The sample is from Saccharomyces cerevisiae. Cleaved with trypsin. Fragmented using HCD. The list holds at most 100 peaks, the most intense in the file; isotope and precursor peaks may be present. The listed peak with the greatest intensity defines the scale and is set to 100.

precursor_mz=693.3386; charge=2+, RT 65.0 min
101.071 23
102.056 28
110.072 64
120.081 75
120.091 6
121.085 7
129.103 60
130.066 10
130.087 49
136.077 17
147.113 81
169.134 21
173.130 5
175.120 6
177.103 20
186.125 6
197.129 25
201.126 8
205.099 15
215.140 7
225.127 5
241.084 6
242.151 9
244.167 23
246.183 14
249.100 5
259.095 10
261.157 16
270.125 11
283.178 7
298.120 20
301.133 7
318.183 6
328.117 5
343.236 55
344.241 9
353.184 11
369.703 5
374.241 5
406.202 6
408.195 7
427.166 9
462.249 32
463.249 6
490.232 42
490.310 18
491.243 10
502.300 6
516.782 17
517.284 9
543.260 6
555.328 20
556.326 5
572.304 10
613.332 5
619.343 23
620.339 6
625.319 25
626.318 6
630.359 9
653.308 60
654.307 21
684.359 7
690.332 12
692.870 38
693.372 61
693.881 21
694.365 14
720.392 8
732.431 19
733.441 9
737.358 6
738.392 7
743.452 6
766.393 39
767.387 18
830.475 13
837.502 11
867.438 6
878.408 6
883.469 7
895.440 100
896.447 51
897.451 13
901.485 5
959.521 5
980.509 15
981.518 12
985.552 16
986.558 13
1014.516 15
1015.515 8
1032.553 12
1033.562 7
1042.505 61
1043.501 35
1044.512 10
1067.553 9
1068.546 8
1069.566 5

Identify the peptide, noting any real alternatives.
{"[Gln->pyro-Glu]-QWEESLQQLNK": 0.99}

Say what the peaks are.
147.113 y1, 129.103 y1-H2O, 130.087 y1-NH3, 102.056 imm. E, 101.071 imm. Q, 298.120 b2, 261.157 y2, 830.475 y7, 270.125 a2, 630.359 y5, 427.166 b3, 743.452 y6, 502.300 y4, 613.332 y5-NH3, 959.521 y8, 374.241 y3